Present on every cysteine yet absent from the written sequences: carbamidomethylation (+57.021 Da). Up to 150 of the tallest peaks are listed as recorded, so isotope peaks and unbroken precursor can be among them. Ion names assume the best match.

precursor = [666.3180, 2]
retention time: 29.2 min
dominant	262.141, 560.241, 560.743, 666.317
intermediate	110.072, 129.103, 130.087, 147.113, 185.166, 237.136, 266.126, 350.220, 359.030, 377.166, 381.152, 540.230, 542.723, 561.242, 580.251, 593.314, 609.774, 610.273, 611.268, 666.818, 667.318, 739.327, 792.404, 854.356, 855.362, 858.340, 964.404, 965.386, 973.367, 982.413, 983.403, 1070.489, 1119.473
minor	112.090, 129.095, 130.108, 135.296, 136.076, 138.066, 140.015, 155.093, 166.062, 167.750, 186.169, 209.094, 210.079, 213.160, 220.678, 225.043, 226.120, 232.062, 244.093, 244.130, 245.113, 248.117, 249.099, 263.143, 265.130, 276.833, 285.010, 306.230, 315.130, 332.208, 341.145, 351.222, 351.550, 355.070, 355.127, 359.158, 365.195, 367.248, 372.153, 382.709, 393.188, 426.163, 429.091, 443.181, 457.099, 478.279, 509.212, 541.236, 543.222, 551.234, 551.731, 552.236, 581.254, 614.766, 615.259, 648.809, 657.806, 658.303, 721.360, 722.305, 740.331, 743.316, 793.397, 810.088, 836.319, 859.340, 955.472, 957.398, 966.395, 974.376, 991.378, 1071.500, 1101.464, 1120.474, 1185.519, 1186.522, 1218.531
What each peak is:
147.113: y1 +K
262.141: y2 +D
377.166: y3 +D
540.230: y4 +Y
611.268: y5 +A
739.327: y6 +Q
854.356: y7 +D
982.413: y8 +Q
1119.473: y9 +H
560.241: y9++
1218.531: y10 +V
609.774: y10++
213.160: b2 +IV
350.220: b3 +H
478.279: b4 +Q
721.360: b6 +DQ
792.404: b7 +A
955.472: b8 +Y
1070.489: b9 +D
1185.519: b10 +D
129.103: y1-H2O
130.087: y1-NH3
244.130: y2-H2O
245.113: y2-NH3
359.158: y3-H2O
722.305: y6-NH3
964.404: y8-H2O
965.386: y8-NH3
1101.464: y9-H2O
551.234: y9-H2O++
332.208: b3-H2O
185.166: a2
657.806: precursor-NH3++
666.317: precursor++
237.136: internal VH
244.093: internal QD
266.126: internal HQ
315.130: internal DQA
365.195: internal VHQ
372.153: internal QDQ
381.152: internal HQD
509.212: internal HQDQ
110.072: immonium H
136.076: immonium Y
130.108: y1-H2O 13C
186.169: a2 13C
263.143: y2 13C
351.222: b3 13C
541.236: y4 13C
551.731: y9-H2O++ 13C
552.236: y9-H2O++ 13C2
560.743: y9++ 13C
561.242: y9++ 13C2
610.273: y10++ 13C
658.303: precursor-NH3++ 13C
666.818: precursor++ 13C
667.318: precursor++ 13C2
740.331: y6 13C
855.362: y7 13C
966.395: y8-NH3 13C
1071.500: b9 13C
1120.474: y9 13C
1186.522: b10 13C
Candidates:
- IVHQDQAYDDK: 0.99
Mods: none; Molecular formula: C57H86N16O21; Calculated mass: 1330.6153 Da; Explained intensity: 82%; Cleavages seen: 10 of 10; Source protein: Semaphorin-7A (SEMA7A, O75326); Position in protein: 229-239; Residues the ladder does not order: none

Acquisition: This one is from Homo sapiens. Frag. method: HCD.